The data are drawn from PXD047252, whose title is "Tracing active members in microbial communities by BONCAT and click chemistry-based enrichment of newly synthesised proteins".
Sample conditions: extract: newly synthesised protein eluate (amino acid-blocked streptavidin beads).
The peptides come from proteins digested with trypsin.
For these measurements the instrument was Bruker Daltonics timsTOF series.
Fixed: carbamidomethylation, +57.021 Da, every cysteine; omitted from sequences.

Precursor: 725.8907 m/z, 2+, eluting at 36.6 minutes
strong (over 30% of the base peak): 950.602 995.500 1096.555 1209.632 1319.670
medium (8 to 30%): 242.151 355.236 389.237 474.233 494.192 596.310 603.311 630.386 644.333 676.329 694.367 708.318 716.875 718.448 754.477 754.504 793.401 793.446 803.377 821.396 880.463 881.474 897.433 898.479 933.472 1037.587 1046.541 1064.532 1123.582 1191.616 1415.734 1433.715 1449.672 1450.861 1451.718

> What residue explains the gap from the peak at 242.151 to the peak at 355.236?
A gap of 113.085 fits leucine or isoleucine (L/I), residue mass 113.084.

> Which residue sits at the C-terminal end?
Lysine, K.

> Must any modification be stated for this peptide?
The answer is no.

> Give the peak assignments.
389.237: y3 +LEK
630.386: y5 +QL
793.446: y6 +Y
880.463: y7 +S
995.500: y8 +D
1096.555: y9 +T
1209.632: y10 +L
242.151: b2 +LQ
355.236: b3 +L
821.396: b7
1191.616: y10-H2O
596.310: y10-H2O++
1319.670: y11-H2O
716.875: prec-H2O++
881.474: y7 M+1

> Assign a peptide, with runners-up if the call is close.
#1 LQLTDSYQLLEK - confident, 99%